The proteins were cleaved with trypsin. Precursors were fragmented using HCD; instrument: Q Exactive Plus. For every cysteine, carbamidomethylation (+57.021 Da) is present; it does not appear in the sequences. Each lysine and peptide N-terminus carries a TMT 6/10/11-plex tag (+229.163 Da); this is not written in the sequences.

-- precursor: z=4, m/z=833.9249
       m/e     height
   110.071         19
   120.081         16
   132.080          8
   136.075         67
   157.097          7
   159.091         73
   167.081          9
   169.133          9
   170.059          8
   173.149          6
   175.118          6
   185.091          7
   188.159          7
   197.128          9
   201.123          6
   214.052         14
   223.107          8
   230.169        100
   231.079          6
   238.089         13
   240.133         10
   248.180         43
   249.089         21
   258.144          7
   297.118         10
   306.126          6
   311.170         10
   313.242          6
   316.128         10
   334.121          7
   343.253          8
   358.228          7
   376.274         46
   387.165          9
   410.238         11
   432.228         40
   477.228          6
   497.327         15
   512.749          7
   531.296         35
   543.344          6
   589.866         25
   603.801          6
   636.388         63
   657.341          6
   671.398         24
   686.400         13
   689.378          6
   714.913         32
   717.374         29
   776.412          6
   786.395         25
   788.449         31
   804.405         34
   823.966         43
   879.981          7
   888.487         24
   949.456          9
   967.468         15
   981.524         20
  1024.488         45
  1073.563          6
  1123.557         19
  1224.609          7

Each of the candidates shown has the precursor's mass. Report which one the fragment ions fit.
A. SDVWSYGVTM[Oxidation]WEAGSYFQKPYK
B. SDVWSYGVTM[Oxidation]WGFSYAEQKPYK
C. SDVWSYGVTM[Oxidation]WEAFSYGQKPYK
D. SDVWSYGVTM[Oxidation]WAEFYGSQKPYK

C.

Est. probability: 0.99
Ion assignments:
120.08 Imm-F
136.08 Imm-Y
157.10 internal-GV
159.09 Imm-W
201.12 internal-VT
230.17 cleaved tag
231.08 internal-TM[Oxidation]-H2O
240.13 internal-GVT-H2O
249.09 internal-TM[Oxidation]
258.14 internal-GVT
306.13 internal-M[Oxidation]W-CO
316.13 internal-WE
334.12 internal-M[Oxidation]W
376.27 y1
387.17 internal-WEA
432.23 b2
497.33 y4^2+
531.30 b3
543.34 internal-GQK
589.87 y6^2+
636.39 y3
671.40 y7^2+
689.38 a4
714.91 y8^2+
717.37 b4
776.41 a5
786.40 b5-H2O
788.45 y9^2+
804.41 b5
823.97 y10^2+
879.98 y11-NH3^2+
888.49 y11^2+
949.46 b6-H2O
967.47 b6
981.52 y12^2+
1024.49 b7
1123.56 b8
1224.61 b9